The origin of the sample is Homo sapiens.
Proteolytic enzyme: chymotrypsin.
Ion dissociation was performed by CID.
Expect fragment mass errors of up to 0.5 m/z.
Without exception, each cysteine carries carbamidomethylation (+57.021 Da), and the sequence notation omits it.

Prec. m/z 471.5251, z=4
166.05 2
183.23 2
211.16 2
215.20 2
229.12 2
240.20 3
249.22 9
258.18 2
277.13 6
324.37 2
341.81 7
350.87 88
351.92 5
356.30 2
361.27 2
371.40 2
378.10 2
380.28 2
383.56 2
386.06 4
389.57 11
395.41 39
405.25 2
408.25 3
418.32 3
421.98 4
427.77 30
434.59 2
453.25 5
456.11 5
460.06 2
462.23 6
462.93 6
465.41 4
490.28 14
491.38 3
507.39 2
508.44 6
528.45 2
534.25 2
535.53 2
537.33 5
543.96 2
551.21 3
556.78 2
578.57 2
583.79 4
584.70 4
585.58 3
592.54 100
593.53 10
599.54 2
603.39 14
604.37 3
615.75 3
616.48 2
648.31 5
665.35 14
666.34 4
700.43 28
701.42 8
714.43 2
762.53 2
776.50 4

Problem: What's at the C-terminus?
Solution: Leucine or isoleucine, written L/I.

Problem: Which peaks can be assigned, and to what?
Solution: 490.28 [y4], 700.43 [y6 +PI], 350.87 [y6²⁺], 556.78 [b10²⁺], 592.54 [b11²⁺ +A], 395.41 [b11³⁺], 215.20 [y2-H2O], 427.77 [y12³⁺ or b12³⁺], 603.39 [y5 or b5], 701.42 [y6 13C]

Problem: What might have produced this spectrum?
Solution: KCKVSNKGLPAPIEKTI (prob. 99%)

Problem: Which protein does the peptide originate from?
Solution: Immunoglobulin heavy constant gamma 2 (IGHG2, P01859), residues 199 to 215.